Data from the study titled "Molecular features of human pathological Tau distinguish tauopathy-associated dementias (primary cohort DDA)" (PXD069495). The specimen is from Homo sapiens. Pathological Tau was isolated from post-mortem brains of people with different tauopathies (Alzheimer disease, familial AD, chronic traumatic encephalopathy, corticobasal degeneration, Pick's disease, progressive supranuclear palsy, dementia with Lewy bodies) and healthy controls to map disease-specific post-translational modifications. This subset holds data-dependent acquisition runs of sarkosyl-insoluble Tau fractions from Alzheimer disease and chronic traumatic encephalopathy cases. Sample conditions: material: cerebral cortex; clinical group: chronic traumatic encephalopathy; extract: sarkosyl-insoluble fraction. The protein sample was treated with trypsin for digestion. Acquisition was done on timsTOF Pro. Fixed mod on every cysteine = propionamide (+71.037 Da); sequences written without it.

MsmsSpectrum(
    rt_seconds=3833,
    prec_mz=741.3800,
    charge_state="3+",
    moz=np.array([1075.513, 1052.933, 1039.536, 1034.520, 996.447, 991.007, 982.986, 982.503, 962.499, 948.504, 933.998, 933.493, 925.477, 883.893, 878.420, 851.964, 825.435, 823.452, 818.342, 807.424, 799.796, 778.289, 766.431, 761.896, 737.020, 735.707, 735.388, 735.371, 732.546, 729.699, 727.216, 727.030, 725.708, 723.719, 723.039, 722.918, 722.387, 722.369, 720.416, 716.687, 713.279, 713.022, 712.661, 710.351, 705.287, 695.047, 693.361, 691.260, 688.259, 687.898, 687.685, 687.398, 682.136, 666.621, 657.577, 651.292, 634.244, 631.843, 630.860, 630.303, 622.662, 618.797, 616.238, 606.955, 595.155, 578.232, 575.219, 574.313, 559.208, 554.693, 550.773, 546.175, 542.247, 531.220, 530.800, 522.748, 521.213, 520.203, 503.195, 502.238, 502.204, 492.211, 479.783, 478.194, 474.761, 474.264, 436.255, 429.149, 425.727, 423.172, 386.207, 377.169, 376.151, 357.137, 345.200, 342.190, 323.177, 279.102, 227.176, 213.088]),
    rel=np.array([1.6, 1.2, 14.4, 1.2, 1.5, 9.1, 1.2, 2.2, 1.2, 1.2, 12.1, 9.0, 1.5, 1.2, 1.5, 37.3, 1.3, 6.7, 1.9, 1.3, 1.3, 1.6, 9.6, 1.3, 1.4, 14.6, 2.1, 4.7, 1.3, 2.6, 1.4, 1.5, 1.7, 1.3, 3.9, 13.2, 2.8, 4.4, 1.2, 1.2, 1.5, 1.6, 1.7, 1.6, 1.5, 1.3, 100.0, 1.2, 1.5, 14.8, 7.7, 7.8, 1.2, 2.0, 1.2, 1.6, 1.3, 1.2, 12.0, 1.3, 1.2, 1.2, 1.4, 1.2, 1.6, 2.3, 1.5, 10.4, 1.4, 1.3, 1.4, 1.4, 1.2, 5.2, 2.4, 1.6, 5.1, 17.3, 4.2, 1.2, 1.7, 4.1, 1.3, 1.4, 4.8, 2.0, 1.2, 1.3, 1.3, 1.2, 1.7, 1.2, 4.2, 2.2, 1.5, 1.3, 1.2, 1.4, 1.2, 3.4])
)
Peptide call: GSPDYGNSALLSLPGYRPTTR
Confidence in the match: confident
Modifications: none
Elemental formula: C97H152N28O32
Calculated mass: 2221.1127 Da
Share of listed intensity explained: 70%
Bond coverage: 14 of 20
Source protein: Nuclear mitotic apparatus protein 1 (NUMA1, Q14980)
Residues: 1861-1881
Neutral mass: 2221.118 Da
Specificity: one end was not made by the enzyme
Order not fixed by the main ion series: L13-P14, G15-R17, P18-R21
Ions assigned: 213.088 = PD internal, 227.176 = LL internal, 357.137 = b4, 376.151 = PDY internal, 425.727 = y7++, 474.264 = y4, 492.211 = a5, 520.203 = b5, 530.800 = y9++, 559.208 = b6-H2O, 574.313 = y10++, 630.860 = y11++, 634.244 = PDYGNS internal, 687.398 = y12++, 691.260 = b7, 693.361 = y19+++, 722.369 = y20+++, 722.918 = y13++, 735.371 = precursor-H2O+++, 735.707 = precursor-NH3+++, 766.431 = y14++, 778.289 = b8, 823.452 = y15++, 851.964 = y16++, 933.493 = y17++, 933.998 = y17++ M+1, 982.503 = y18-NH3++, 991.007 = y18++, 1039.536 = y19++, 1075.513 = b11